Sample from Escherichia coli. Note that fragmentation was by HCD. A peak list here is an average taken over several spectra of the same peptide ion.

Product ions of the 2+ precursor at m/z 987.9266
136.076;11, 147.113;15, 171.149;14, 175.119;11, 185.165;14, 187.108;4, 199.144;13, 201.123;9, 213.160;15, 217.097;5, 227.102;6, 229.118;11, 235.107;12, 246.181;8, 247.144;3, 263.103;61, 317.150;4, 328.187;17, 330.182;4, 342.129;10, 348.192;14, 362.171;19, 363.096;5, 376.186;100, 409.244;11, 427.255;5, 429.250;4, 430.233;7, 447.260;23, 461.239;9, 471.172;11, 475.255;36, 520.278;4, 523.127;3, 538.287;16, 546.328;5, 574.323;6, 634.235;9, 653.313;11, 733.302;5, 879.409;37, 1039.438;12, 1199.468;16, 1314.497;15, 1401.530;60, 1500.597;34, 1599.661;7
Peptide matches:
1. FDIVVSDC[Carbamidomethyl]C[Carbamidomethyl]PEDEYVK, probability 0.99
Calculated mass: 1973.8387 Da
Source protein: Deoxyribose operon repressor (deoR, P0ACK5)
Position in protein: 226-241
Taxon: Escherichia coli
Order not fixed by the main ion series: F1-D2, P10-E11
Explained peaks: 136.076 imm(Y), 147.113 y1, 171.149 int(VV-CO), 185.165 int(IV-CO), 187.108 int(VS), 199.144 int(VV), 201.123 int(DI-CO), 213.160 int(IV), 227.102 int(PE), 229.118 int(DI), 235.107 a2, 246.181 y2, 263.103 b2, 328.187 int(DIV), 342.129 int(PED), 348.192 a3, 363.096 int(SDC[Carbamidomethyl]), 376.186 b3, 409.244 y3, 427.255 int(DIVV), 447.260 a4, 471.172 int(PEDE), 475.255 b4, 520.278 y4-H2O, 523.127 int(SDC[Carbamidomethyl]C[Carbamidomethyl]), 538.287 y4, 546.328 a5, 574.323 b5, 634.235 int(PEDEY), 653.313 y5, 733.302 int(PEDEYV), 879.409 y7, 1039.438 y8, 1199.468 y9, 1314.497 y10, 1401.530 y11, 1500.597 y12, 1599.661 y13